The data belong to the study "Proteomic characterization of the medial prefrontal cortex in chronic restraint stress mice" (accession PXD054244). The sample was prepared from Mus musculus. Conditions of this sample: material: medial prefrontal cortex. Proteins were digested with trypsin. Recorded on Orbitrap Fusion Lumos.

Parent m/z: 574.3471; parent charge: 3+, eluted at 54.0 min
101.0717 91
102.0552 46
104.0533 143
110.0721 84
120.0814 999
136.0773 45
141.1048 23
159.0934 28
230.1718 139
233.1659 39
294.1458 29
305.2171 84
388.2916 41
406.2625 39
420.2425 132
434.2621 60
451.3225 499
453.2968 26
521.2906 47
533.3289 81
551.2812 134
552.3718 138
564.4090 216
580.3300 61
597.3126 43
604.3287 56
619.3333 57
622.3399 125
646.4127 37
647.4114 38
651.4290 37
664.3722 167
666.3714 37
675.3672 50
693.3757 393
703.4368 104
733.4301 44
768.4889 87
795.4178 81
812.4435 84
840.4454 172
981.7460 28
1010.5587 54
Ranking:
1. (tmtpro)-ESTAFLGFLK(tmtpro), very strong
PTMs: a TMTpro tag on the N-terminus and a TMTpro tag on K10; Elemental formula: C69[13C]14H131N13[15N]4O21; Theoretical neutral mass: 1720.0057 Da; Precursor error: +8.0 ppm; Backbone bonds with an ion: 9 of 9; Protein: Autophagy-related protein 9A (Atg9a, Q68FE2); Protein positions: 572-581; Observed mass: 1720.019 Da; Stretches of unproven order: none
Peak annotations: {"immonium E": 102.0552, "immonium F": 120.0814, "cleaved tag": 305.2171, "a(1)": 406.2625, "b(1)": 434.2621, "y(1)": 451.3225, "b(2)": 521.2906, "y(2)": 564.4090, "b(3)-H2O": 604.3287, "b(3)": 622.3399, "b(4)-H2O": 675.3672, "b(4)": 693.3757, "y(4)": 768.4889, "b(5)": 840.4454, "b(7)": 1010.5587}